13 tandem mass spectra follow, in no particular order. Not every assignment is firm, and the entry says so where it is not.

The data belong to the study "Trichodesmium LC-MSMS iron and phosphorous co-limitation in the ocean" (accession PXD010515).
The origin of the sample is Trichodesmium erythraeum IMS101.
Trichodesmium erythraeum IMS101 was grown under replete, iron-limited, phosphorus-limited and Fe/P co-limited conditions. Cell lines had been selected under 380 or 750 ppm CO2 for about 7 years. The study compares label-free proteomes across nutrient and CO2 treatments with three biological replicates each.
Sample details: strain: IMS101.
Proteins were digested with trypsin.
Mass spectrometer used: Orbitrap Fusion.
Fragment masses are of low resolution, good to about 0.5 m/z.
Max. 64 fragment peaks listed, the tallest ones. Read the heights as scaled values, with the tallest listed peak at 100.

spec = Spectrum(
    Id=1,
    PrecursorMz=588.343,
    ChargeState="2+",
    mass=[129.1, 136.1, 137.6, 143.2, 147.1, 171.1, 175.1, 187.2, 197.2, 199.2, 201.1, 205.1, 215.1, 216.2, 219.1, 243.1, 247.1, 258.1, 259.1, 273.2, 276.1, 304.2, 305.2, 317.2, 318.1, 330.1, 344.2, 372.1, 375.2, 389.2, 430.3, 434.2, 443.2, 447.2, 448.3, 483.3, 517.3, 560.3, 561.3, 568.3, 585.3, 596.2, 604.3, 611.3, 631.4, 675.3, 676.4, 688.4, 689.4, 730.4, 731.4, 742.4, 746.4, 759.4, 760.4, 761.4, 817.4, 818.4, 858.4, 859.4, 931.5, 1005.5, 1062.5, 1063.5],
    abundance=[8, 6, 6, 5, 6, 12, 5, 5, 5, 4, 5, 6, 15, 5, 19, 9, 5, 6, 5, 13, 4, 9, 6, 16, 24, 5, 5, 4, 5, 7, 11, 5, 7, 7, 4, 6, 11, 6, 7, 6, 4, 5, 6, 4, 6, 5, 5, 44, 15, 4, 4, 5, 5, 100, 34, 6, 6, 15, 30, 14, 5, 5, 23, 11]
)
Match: IGFVAGNSLGIK - confident
Modifications: none | Intensity explained: 58% | Backbone bonds with an ion: 10 of 11 | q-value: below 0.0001
Peak labels:
  759.4 y8
  688.4 y7
  760.4 y8 iso1
  858.4 y9
  318.1 b3
  1062.5 y11
  317.2 y3
  689.4 y7 iso1
  171.1 b2
  430.3 y4
  1063.5 y11 iso1
  517.3 y5
  243.1 y2-17
  129.1 y1-18
  389.2 a4
  631.4 y6
  147.1 y1
  1005.5 y10
  143.2 a2
  742.4 y8-17
  746.4 b8

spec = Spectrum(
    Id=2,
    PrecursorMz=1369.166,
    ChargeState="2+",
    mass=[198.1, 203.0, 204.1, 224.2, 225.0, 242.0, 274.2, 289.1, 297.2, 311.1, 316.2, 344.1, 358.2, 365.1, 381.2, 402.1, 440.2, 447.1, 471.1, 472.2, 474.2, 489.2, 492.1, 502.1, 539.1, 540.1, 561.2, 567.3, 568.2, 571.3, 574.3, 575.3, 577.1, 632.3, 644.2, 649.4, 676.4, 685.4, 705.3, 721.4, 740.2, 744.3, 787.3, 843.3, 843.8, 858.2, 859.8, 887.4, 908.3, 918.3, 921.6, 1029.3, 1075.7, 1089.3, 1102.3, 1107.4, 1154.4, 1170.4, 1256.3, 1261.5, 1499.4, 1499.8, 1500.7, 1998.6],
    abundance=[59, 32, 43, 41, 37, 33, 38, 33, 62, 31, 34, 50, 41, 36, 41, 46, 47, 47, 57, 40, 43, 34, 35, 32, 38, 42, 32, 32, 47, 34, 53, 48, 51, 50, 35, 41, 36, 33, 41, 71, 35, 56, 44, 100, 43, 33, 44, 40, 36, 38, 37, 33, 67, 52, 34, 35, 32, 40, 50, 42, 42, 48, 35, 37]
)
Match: LC(cam)QSIVDTGTYPATELQQDLEDLK - possible
Peak labels:
  1075.7 b10
  1499.8 y13
  402.1 b3
  274.2 b2
  1500.7 y13 iso1
  489.2 b4

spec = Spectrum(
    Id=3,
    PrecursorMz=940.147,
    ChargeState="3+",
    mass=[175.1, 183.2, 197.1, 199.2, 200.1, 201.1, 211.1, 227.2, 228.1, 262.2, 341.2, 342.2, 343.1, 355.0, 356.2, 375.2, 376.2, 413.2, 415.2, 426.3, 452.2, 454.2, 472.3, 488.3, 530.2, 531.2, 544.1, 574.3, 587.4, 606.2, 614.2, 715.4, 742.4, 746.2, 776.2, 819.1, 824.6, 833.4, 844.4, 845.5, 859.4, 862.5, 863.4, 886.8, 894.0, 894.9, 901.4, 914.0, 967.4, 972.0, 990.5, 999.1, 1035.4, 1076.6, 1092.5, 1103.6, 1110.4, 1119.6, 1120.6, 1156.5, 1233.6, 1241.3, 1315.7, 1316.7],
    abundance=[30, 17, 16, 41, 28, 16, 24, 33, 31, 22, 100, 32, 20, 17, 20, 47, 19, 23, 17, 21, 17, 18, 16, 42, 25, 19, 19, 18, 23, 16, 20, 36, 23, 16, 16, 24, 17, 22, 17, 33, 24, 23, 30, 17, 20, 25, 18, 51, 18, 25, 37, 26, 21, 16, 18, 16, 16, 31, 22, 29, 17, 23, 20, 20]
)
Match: IINIPIFGDTEDEQNEQFQVILSR - confident
Modifications: none | Intensity explained: 37% | Backbone bonds with an ion: 13 of 23 | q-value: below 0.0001
Peak labels:
  341.2 b3
  375.2 y3
  488.3 y4
  199.2 a2
  990.5 y8
  715.4 y6
  845.5 y7-17
  227.2 b2
  1119.6 y9
  175.1 y1
  587.4 y5
  862.5 y7
  262.2 y2
  1120.6 y9 iso1
  426.3 a4
  454.2 b4
  1233.6 y10

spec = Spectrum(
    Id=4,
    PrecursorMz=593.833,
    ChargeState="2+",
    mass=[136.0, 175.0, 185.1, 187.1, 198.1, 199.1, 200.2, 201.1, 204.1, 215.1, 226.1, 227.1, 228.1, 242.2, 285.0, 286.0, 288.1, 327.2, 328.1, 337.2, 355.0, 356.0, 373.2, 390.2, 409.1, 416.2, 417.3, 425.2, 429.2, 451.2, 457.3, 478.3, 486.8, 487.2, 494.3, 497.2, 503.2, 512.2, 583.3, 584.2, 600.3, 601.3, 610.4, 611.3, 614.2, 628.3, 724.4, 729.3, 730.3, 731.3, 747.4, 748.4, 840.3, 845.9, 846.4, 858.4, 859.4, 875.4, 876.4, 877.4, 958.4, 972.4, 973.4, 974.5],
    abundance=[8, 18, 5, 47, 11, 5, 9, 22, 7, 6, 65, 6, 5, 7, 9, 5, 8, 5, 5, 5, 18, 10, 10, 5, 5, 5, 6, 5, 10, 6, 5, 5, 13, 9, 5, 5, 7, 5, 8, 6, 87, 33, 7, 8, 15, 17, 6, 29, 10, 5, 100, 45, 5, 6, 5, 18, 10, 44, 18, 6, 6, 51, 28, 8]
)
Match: TLPQFPNTIR - confident
Modifications: none | Intensity explained: 61% | Backbone bonds with an ion: 7 of 9 | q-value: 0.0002
Peak labels:
  747.4 y6
  600.3 y5
  972.4 y8
  187.1 a2
  748.4 y6 iso1
  875.4 y7
  601.3 y5 iso1
  729.3 y6-18
  973.4 y8 iso1
  858.4 y7-17
  175.0 y1
  876.4 y7 iso1
  486.8 y8(2+)
  198.1 b2-17
  859.4 y7-17 iso1
  429.2 y7-18(2+)
  288.1 y2
  583.3 y5-17
  503.2 y4
  215.1 b2

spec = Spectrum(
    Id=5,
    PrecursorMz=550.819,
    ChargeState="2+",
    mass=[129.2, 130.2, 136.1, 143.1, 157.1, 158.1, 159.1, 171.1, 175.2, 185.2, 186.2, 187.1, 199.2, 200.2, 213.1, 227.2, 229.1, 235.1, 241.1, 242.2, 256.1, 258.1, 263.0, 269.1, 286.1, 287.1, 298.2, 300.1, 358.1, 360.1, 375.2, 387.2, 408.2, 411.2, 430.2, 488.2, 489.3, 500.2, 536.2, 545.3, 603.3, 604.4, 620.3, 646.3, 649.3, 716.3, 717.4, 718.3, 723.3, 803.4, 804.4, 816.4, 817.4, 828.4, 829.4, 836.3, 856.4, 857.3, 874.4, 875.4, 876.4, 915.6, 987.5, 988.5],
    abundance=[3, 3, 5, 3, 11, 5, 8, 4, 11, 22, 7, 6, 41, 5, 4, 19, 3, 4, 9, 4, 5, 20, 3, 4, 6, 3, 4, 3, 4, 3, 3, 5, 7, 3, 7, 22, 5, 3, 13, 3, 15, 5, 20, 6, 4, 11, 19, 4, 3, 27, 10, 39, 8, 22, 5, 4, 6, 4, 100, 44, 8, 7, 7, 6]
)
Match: IIASLDIAER - confident
Modifications: none | Intensity explained: 51% | Backbone bonds with an ion: 8 of 9 | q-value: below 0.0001
Peak labels:
  874.4 y8
  875.4 y8 iso1
  199.2 a2
  803.4 y7
  488.2 y4
  227.2 b2
  603.3 y5
  175.2 y1
  157.1 y1-18
  716.3 y6
  804.4 y7 iso1
  987.5 y9
  856.4 y8-18
  286.1 y2-18
  489.3 y4 iso1
  604.4 y5 iso1
  298.2 b3
  358.1 y3-17
  375.2 y3

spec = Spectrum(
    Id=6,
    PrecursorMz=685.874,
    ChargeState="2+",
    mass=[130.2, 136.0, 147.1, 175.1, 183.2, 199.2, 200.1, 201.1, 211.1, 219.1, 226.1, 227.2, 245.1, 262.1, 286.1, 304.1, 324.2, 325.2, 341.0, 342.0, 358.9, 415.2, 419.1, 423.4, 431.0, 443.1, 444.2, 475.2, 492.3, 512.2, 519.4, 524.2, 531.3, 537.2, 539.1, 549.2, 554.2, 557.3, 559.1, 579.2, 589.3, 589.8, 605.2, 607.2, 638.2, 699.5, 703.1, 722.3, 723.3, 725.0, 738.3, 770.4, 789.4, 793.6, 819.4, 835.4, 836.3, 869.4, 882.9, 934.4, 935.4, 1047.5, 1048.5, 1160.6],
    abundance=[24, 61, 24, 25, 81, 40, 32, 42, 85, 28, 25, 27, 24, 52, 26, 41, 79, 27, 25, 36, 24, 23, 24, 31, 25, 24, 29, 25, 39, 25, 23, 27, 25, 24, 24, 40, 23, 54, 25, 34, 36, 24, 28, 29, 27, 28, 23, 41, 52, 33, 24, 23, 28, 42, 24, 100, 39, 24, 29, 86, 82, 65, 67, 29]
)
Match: LPIIVIDDTEDK - confident
Modifications: none | Intensity explained: 35% | Backbone bonds with an ion: 9 of 11 | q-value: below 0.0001
Peak labels:
  835.4 y7
  934.4 y8
  211.1 b2
  183.2 a2
  324.2 b3
  1047.5 y9
  262.1 y2
  722.3 y6
  492.3 y4
  836.3 y7 iso1
  607.2 y5
  1160.6 y10
  524.2 y9(2+)
  475.2 y4-17
  147.1 y1
  245.1 y2-17

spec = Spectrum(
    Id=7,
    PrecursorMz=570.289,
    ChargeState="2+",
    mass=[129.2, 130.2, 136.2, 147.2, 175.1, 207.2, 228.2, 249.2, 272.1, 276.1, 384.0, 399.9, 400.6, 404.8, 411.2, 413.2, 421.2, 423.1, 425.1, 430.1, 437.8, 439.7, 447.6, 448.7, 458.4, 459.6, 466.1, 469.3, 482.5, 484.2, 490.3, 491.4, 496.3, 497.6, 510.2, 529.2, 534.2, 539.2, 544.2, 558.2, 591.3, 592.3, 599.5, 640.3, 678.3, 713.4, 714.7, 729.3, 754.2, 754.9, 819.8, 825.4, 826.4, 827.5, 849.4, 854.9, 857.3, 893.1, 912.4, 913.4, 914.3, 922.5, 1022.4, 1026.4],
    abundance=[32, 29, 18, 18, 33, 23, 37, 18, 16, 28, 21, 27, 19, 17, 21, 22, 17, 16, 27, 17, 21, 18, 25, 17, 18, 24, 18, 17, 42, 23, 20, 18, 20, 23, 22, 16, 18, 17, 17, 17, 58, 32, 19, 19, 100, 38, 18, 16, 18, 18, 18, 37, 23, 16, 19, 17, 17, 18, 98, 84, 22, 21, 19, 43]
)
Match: LNSFSSEVTR - confident
Modifications: none | Intensity explained: 29% | Backbone bonds with an ion: 7 of 9 | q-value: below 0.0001
Peak labels:
  678.3 y6
  912.4 y8
  591.3 y5
  1026.4 y9
  825.4 y7
  228.2 b2
  175.1 y1
  276.1 y2
  826.4 y7 iso1
  413.2 y7(2+)

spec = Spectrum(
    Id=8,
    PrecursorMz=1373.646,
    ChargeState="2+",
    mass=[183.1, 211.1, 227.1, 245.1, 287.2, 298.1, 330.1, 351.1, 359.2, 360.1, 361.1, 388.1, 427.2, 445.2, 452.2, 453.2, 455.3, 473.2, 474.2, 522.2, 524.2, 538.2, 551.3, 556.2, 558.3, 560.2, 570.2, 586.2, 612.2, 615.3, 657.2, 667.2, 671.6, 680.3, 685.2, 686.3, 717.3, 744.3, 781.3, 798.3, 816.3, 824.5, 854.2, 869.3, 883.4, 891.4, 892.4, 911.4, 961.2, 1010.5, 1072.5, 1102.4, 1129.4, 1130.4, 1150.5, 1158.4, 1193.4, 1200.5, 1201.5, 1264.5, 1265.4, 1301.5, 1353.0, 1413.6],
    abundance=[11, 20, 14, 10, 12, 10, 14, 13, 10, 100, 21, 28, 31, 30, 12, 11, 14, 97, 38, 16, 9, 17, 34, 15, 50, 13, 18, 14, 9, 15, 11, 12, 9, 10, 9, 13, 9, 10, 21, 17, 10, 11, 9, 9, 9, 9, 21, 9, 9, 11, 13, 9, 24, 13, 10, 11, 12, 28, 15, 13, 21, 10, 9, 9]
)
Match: LPFDLPEAEEELVAGYQTEYTGM(ox)K - probable
Modifications: oxidation on M23 | Intensity explained: 33% | Backbone bonds with an ion: 10 of 23 | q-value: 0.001
Peak labels:
  473.2 b4
  558.3 a5
  474.2 b4 iso1
  445.2 a4
  211.1 b2
  615.3 y5
  455.3 b4-18
  330.1 a3
  586.2 b5
  1264.5 y11
  351.1 y3
  1193.4 y10
  452.2 y4
  183.1 a2
  744.3 y6
  883.4 b8

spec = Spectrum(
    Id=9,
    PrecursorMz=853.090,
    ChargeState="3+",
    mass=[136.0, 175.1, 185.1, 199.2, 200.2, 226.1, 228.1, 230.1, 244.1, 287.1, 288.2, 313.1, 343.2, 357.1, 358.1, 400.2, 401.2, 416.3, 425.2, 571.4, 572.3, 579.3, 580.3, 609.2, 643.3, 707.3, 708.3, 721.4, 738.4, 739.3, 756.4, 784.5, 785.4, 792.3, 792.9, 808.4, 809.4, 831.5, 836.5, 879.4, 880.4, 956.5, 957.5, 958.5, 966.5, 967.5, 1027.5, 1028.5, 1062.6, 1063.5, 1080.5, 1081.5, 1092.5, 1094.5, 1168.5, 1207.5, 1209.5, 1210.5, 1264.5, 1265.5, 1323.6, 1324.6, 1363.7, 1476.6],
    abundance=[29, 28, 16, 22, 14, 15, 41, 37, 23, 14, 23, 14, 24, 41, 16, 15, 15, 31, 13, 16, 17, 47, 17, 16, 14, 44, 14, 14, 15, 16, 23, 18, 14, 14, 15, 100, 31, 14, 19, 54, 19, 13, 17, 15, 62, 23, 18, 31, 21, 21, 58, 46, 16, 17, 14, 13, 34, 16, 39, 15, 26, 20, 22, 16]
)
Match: LNELSQAITTYNENSATQYQLR - confident
Modifications: none | Intensity explained: 58% | Backbone bonds with an ion: 15 of 21 | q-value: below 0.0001
Peak labels:
  808.4 y6
  966.5 y8
  1080.5 y9
  879.4 y7
  579.3 y4
  1081.5 y9 iso1
  707.3 y5
  228.1 b2
  357.1 b3
  1209.5 y10
  416.3 y3
  809.4 y6 iso1
  136.0 Imm-Y
  175.1 y1
  1323.6 y11
  343.2 b6(2+)
  967.5 y8 iso1
  288.2 y2
  756.4 b7
  1062.6 b19-18(2+) or y9-18
  1324.6 y11 iso1
  880.4 y7 iso1
  580.3 y4 iso1
  1210.5 y10 iso1
  739.3 b13(2+) or b7-17
  738.4 b7-18
  708.3 y5 iso1

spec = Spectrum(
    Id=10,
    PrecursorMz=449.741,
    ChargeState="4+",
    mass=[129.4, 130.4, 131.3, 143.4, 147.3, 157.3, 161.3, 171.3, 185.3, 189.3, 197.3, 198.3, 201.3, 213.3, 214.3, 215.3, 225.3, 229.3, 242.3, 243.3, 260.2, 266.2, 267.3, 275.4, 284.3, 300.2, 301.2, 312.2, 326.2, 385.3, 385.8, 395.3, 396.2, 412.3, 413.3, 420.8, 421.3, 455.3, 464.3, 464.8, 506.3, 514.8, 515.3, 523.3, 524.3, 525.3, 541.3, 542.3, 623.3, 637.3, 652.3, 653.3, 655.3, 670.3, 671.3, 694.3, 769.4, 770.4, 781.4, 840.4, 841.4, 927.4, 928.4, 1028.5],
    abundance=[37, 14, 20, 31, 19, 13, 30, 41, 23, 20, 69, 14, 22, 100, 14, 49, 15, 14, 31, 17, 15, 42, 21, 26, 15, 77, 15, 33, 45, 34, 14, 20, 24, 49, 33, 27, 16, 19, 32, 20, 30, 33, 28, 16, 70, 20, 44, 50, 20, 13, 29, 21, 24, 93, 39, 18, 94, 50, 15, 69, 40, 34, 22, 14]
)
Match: EISPDLLTSAVEEHKK - confident
Modifications: none | Intensity explained: 42% | Backbone bonds with an ion: 9 of 15 | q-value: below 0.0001
Peak labels:
  769.4 y6
  670.3 y5
  524.3 b5-18 or y4-17
  840.4 y7
  542.3 b5
  770.4 y6 iso1
  412.3 y3
  541.3 y4
  841.4 y7 iso1
  671.3 y5 iso1
  927.4 y8
  464.3 y8(2+)
  652.3 y5-18
  515.3 y9(2+)
  420.8 y7(2+)
  655.3 b6
  928.4 y8 iso1
  455.3 y8-18(2+)
  523.3 y4-18
  1028.5 y9
  637.3 b6-18

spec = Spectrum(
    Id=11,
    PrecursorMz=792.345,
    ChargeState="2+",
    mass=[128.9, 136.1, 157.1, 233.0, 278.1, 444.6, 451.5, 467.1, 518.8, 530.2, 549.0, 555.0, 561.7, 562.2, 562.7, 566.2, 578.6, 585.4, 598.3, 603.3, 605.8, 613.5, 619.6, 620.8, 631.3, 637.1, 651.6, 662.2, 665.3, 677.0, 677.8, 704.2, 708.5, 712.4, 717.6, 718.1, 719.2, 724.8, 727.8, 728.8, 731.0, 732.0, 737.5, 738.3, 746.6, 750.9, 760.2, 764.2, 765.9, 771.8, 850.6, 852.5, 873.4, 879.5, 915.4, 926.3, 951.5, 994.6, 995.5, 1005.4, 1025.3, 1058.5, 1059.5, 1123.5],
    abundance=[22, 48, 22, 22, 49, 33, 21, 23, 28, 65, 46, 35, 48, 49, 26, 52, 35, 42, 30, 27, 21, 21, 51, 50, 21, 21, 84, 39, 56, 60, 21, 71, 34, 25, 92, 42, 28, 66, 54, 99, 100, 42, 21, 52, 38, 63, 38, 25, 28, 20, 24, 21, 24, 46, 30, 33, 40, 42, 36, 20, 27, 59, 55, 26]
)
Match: YNPSPDALQM(ox)M(ox)ER - probable
Modifications: oxidation on M10 and oxidation on M11 | Intensity explained: 7% | Backbone bonds with an ion: 4 of 12 | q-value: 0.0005
Peak labels:
  278.1 b2
  561.7 y9(2+)
  598.3 y4
  1025.3 y8
  157.1 y1-18

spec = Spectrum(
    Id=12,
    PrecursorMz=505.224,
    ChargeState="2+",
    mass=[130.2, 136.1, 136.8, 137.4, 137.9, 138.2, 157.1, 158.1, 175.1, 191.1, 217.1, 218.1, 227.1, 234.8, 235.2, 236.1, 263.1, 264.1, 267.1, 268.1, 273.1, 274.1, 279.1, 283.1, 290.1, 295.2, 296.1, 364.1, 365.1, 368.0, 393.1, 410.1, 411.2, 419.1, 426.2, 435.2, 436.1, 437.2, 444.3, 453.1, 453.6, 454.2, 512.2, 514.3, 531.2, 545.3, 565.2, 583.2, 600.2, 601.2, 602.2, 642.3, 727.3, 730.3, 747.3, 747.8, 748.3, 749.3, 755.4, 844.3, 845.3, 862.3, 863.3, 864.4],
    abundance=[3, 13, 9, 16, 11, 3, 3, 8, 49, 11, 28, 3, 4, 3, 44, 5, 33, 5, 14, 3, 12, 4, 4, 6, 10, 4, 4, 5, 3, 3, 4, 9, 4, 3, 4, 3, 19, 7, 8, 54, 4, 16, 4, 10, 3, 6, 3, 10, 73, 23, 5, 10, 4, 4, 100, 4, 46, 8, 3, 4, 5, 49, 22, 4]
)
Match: FDFFYDR - confident
Modifications: none | Intensity explained: 65% | Backbone bonds with an ion: 6 of 6 | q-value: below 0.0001
Peak labels:
  747.3 y5
  600.2 y4
  453.1 y3
  175.1 y1
  862.3 y6
  235.2 a2
  263.1 b2
  601.2 y4 iso1
  863.3 y6 iso1
  436.1 y3-17
  136.1 Imm-Y
  273.1 y2-17
  583.2 y4-17
  290.1 y2
  410.1 b3
  158.1 y1-17
  437.2 y3-17 iso1
  845.3 y6-17
  844.3 y6-18
  730.3 y5-17
  157.1 y1-18
  435.2 y3-18

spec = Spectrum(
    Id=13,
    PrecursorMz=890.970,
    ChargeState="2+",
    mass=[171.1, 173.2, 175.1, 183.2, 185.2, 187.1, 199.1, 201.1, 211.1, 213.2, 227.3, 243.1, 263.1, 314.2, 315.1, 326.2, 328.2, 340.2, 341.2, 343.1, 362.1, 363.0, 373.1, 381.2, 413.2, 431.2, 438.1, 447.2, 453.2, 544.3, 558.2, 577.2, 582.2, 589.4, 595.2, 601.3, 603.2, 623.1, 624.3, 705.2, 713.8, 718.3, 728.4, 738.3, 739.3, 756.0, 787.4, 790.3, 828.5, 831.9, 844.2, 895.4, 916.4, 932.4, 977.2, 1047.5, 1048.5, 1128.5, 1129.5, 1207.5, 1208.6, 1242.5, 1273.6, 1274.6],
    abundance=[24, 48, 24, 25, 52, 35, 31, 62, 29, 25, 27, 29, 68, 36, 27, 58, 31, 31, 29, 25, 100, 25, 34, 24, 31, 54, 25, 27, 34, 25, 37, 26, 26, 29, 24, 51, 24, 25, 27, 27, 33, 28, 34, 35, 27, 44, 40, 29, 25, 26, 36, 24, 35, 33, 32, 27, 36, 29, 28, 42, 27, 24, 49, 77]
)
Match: FDVIVC(cam)DGFAGNILLK - probable
Modifications: carbamidomethylation on C6 | Intensity explained: 24% | Backbone bonds with an ion: 8 of 15 | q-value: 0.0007
Peak labels:
  362.1 b3
  263.1 b2
  1207.5 y11
  373.1 y3
  728.4 y7
  932.4 y9
  243.1 y2-17
  1047.5 y10
  1208.6 y11 iso1
  447.2 a4
  582.2 y5-18
  438.1 y8(2+)
  363.0 b3 iso1
  595.2 y11-18(2+)